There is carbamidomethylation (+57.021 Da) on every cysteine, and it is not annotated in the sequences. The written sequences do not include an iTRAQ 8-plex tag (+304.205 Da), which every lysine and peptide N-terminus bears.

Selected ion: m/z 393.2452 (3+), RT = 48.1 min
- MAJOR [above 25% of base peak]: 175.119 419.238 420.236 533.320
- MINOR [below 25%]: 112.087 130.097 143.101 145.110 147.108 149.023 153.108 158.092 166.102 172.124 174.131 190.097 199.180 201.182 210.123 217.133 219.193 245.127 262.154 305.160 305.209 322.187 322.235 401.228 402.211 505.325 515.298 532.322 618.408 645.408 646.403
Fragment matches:
y(1) +R: 175.119
y(2) +F: 322.187
y(3) +P: 419.238
y(3)²⁺: 210.123
y(4) +L: 532.322
y(5) +I: 645.408
b(1) +D: 420.236
b(2) +I: 533.320
b(3) +I: 646.403
y(1)-NH3: 158.092
y(2)-NH3: 305.160
y(3)-H2O: 401.228
y(3)-NH3: 402.211
y(4)-NH3: 515.298
a(2): 505.325
a(3): 618.408
int PF-CO: 217.133
int PF: 245.127
imm. R-NH3: 112.087
intact tag: 305.209
Putative IDs:
  DIILPFR (confidence 99%)
Molecular formula: C49[13C]7H92N13[15N]O13 | Monoisotopic mass: 1176.7173 Da | Matched intensity: 84% | Backbone bonds with an ion: 6 of 6 | Measured neutral mass: 1176.714 Da

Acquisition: Protease used: trypsin. Acquisition was done on Q Exactive.